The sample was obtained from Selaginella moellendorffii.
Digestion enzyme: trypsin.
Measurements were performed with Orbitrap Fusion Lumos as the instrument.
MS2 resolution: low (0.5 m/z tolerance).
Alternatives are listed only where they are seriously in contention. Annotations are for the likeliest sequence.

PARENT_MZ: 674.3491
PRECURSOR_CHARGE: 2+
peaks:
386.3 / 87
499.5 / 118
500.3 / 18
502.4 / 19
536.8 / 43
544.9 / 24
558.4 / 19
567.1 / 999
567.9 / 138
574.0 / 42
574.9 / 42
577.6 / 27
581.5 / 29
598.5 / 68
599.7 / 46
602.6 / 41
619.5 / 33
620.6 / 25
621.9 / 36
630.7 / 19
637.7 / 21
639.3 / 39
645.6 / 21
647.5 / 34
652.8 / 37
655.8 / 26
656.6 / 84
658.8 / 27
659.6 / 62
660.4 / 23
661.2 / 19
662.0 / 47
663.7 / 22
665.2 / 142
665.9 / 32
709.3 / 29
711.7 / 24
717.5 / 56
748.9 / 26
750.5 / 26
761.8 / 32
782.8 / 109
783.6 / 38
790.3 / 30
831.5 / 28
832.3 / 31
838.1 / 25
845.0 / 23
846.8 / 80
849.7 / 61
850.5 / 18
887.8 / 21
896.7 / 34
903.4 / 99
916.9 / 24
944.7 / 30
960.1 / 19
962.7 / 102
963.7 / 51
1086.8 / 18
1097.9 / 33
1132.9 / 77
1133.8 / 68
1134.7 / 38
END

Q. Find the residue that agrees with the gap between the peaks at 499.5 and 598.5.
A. Gap of 99.0 observed, consistent with residue mass 99.1 for valine (V).

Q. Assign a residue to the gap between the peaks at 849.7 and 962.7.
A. Observed 113.0, residue mass 113.1, matched to leucine or isoleucine (L/I).

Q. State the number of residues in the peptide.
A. Residue count: 13.

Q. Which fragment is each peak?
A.
y4 386.3
y5 499.5
y5 13C 500.3
y6-NH3 581.5
y6 598.5
b6-H2O 619.5
precursor-H2O^2+ 665.2
y7 711.7
b7 750.5
y8 782.8
y8 13C 783.6
b8-H2O 831.5
b8 849.7
b8 13C 850.5
b9-H2O 944.7
b9 962.7
b9 13C 963.7

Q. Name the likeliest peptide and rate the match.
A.
1) AESYDALVIPGGR	0.99

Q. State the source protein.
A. DJ-1/PfpI domain-containing protein (SELMODRAFT_271634, D8SJK8), residues 79 to 91 (not unique: other genes encoding it, 1).

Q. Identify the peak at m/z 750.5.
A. Identity of m/z 750.5: b7 - the first 7 residues (AESYDAL), charge 1+.